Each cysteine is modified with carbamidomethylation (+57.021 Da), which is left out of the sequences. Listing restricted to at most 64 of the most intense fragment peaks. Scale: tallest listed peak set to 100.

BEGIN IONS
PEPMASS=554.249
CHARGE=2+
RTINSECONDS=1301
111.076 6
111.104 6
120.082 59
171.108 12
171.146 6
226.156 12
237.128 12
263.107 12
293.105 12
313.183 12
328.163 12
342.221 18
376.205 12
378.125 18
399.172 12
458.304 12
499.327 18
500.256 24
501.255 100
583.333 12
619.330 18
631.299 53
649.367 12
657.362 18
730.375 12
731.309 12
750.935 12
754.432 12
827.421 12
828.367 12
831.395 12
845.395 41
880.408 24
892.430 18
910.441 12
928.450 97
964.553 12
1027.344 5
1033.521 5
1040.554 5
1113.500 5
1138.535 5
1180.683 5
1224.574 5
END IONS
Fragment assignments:
y4 500.256
y5 631.299
y6 730.375
y7 845.395
b2 263.107
b3 378.125
y7-NH3 828.367
imm(F) 120.082
ID: FDDVMNNPR
Est. probability: 99%
Modified residues: none; Elemental formula: C46H70N14O16S; Theoretical neutral mass: 1106.4815 Da; Backbone bonds with an ion: 4 of 8; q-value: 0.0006; Taxon: Cicer arietinum; Observed mass: 1106.483 Da

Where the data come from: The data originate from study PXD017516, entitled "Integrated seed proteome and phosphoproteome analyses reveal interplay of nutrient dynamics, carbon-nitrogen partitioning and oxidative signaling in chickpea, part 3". Species sampled: Cicer arietinum. For digestion, trypsin was used. Measurements were performed with TripleTOF 6600 as the instrument.